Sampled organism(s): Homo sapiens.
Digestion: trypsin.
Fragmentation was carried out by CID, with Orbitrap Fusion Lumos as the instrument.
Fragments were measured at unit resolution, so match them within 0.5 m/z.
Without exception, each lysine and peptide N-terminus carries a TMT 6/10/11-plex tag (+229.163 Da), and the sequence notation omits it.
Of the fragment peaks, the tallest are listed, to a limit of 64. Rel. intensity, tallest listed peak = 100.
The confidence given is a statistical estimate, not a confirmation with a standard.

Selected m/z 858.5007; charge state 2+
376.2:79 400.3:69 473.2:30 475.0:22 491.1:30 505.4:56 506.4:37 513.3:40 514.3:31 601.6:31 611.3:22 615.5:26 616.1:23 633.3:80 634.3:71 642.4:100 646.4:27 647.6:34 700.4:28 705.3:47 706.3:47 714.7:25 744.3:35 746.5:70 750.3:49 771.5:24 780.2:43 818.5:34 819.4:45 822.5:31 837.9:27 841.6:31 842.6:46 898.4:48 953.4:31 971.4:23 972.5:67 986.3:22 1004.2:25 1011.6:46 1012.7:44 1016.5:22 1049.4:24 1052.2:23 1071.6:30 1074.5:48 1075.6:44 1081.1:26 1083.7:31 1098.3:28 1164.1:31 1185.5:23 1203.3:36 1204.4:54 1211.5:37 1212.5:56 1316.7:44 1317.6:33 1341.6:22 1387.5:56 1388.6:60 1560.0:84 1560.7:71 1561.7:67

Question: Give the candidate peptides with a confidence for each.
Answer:
  VALEQQLAEEK (0.99)

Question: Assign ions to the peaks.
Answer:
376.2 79 y1
400.3 69 b2
473.2 30 ?
475.0 22 ?
491.1 30 ?
505.4 56 y2
506.4 37 ?
513.3 40 b3
514.3 31 ?
601.6 31 ?
611.3 22 ?
615.5 26 ?
616.1 23 ?
633.3 80 ?
634.3 71 ?
642.4 100 b4
646.4 27 ?
647.6 34 ?
700.4 28 ?
705.3 47 y4
706.3 47 ?
714.7 25 ?
744.3 35 ?
746.5 70 ?
750.3 49 ?
771.5 24 ?
780.2 43 ?
818.5 34 y5
819.4 45 ?
822.5 31 ?
837.9 27 ?
841.6 31 ?
842.6 46 ?
898.4 48 b6
953.4 31 ?
971.4 23 ?
972.5 67 ?
986.3 22 ?
1004.2 25 ?
1011.6 46 b7
1012.7 44 ?
1016.5 22 ?
1049.4 24 ?
1052.2 23 ?
1071.6 30 ?
1074.5 48 y7
1075.6 44 ?
1081.1 26 ?
1083.7 31 ?
1098.3 28 ?
1164.1 31 ?
1185.5 23 y8-H2O
1203.3 36 y8
1204.4 54 ?
1211.5 37 b9
1212.5 56 ?
1316.7 44 y9
1317.6 33 y9 13C
1341.6 22 ?
1387.5 56 y10
1388.6 60 y10 13C
1560.0 84 ?
1560.7 71 ?
1561.7 67 ?

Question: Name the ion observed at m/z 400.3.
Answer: m/z 400.3 is labelled b2, which refers to the first 2 residues (VA), charge 1+.

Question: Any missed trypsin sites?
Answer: Count: 0.

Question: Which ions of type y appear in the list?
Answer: y1, y2, y4, y5, y7, y8, y9 and y10.